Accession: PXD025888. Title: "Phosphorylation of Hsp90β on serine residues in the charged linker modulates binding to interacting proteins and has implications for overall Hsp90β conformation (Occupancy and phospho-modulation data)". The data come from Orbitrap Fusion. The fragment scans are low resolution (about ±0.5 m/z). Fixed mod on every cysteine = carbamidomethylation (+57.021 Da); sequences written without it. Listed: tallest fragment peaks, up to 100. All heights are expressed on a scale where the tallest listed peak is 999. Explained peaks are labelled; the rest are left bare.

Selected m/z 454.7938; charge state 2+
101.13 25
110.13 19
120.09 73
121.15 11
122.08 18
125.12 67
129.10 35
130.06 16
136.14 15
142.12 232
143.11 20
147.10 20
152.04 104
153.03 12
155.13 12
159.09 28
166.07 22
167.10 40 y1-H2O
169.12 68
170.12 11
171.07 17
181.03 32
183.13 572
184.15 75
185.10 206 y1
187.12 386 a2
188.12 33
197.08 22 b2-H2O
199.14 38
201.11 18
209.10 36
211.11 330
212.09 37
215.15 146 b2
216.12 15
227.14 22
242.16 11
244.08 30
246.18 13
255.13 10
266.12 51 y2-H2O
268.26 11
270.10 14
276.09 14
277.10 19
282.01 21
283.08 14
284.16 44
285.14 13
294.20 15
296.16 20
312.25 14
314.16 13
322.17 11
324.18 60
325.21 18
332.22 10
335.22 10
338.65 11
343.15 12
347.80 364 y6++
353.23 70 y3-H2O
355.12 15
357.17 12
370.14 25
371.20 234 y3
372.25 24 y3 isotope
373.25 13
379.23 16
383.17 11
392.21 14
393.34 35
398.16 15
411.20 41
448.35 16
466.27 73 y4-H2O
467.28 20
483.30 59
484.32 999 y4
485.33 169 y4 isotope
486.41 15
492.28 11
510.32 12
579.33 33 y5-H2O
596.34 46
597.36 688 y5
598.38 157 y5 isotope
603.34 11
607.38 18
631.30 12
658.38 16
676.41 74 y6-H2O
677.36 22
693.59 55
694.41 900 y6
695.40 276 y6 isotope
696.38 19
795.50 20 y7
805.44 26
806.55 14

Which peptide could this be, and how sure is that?
LTPLLSVR(+10.01) (99%)